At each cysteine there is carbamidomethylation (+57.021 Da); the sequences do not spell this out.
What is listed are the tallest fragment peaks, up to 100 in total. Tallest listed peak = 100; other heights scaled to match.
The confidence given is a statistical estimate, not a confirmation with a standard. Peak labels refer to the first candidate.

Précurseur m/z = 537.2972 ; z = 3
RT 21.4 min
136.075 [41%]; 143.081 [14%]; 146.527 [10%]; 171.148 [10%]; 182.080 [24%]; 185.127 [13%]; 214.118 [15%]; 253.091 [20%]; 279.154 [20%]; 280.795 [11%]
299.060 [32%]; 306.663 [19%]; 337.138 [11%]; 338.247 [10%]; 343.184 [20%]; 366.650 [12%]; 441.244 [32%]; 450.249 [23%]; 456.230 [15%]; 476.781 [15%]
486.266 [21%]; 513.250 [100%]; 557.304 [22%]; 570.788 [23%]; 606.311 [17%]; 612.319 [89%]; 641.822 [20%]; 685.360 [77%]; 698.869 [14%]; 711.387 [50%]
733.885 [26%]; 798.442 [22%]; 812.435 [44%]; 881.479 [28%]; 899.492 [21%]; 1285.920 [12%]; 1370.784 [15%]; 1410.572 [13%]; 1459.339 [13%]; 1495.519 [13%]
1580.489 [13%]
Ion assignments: {"513.250": "y5", "612.319": "y6", "685.360": "b6", "711.387": "y7", "812.435": "y8", "441.244": "b8-H2O 2+", "881.479": "b8-H2O", "450.249": "b8 2+", "557.304": "b5", "798.442": "b7", "486.266": "b4", "899.492": "b8", "343.184": "b6 2+", "279.154": "b5 2+", "306.663": "y6 2+", "456.230": "y4", "185.127": "IA internal"}
ID: RSEIAQLTVVGSHGR
Confidence: 0.99
Runners-up: none
Mods: none
Molecular formula: C67H116N24O22
Intensity explained: 60%
Bonds covered: 8 of 14
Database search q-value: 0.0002
Precursor neutral mass: 1608.870 Da

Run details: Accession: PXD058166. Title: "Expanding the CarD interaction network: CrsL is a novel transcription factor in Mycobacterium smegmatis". In terms of species, the sample is from Mycolicibacterium smegmatis. Sample conditions: material: cells; genotype: wild type (untagged); time: stationary phase (24 h); medium: Middlebrook 7H9 with 0.2% glycerol and 0.05% Tween 80; extract: anti-FLAG immunoprecipitation eluate. Protease used: trypsin. How were the spectra acquired? On Orbitrap Fusion Lumos, using HCD.